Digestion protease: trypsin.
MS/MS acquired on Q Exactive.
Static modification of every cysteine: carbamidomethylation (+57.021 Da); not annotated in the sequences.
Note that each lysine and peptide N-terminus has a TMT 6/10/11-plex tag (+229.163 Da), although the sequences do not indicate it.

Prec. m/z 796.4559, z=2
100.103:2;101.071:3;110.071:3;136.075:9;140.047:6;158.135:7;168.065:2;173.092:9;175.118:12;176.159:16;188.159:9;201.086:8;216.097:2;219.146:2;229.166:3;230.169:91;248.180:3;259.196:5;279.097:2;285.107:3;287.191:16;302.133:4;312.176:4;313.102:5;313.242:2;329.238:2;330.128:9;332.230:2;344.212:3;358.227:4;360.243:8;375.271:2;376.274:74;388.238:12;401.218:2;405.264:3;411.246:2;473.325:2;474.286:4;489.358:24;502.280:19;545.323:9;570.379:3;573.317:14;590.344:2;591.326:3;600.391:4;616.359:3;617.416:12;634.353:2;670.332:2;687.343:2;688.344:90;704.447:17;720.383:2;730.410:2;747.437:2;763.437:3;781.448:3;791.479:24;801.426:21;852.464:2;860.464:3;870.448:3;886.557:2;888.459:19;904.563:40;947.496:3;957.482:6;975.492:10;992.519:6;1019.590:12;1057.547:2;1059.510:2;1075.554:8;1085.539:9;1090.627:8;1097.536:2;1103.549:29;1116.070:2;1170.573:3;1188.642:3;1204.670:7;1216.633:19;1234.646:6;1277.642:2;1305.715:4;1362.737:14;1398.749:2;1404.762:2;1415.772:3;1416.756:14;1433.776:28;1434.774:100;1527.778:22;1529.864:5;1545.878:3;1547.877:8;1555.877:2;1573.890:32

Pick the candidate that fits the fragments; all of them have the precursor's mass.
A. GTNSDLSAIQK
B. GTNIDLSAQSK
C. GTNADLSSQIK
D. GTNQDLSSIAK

GTNADLSSQIK (C).

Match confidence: 0.99
Ions assigned:
101.071  imm. Q
216.097  TN internal
230.169  tag ion
259.196  a1+
287.191  b1+
360.243  a2+
376.274  y1+
388.238  b2+
474.286  a3+
489.358  y2+
502.280  b3+
545.323  a4+
573.317  b4+
600.391  y3-NH3+
617.416  y3+
670.332  b5-H2O+
688.344  b5+
704.447  y4+
791.479  y5+
801.426  b6+
860.464  a7+
870.448  b7-H2O+
886.557  y6-H2O+
888.459  b7+
904.563  y6+
947.496  a8+
957.482  b8-H2O+
975.492  b8+
1019.590  y7+
1075.554  a9+
1085.539  b9-H2O+
1090.627  y8+
1103.549  b9+
1188.642  a10+
1204.670  y9+
1216.633  b10+
1305.715  y10+